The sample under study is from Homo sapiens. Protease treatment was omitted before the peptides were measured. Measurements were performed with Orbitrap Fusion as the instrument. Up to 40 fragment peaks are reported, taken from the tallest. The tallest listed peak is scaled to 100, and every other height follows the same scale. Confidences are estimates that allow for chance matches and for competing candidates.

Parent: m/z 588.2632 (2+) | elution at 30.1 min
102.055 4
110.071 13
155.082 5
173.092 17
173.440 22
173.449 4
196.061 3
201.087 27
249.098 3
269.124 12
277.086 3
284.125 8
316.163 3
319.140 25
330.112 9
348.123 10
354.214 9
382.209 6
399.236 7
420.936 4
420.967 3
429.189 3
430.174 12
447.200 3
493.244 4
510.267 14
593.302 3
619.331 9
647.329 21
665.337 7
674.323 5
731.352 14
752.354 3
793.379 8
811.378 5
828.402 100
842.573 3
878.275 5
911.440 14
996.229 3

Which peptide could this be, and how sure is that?
AEM(ox)PGNLQHY, probability 0.99

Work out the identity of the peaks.
102.055 -> E immonium, 110.071 -> H immonium, 155.082 -> internal PG, 173.092 -> a2, 201.087 -> b2, 269.124 -> internal PGN, 277.086 -> internal EM(ox), 284.125 -> b3-64, 319.140 -> y2, 330.112 -> b3-18, 348.123 -> b3, 382.209 -> internal PGNL, 429.189 -> y3-18, 430.174 -> y3-17, 447.200 -> y3, 510.267 -> internal PGNLQ, 647.329 -> internal PGNLQH, 674.323 -> y5, 731.352 -> y6, 811.378 -> y7-17, 828.402 -> y7, 911.440 -> y8-64

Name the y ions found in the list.
y2, y3, y5, y6 and y7.

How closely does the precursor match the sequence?
By calculation the m/z is 588.2611, which means an error of +3.5 ppm.

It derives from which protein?
Vacuolar fusion protein CCZ1 homolog (CCZ1, P86791), residues 270 to 279.

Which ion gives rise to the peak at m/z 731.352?
The signal at m/z 731.352 is annotated y6: the last 6 residues (GNLQHY), charge 1+.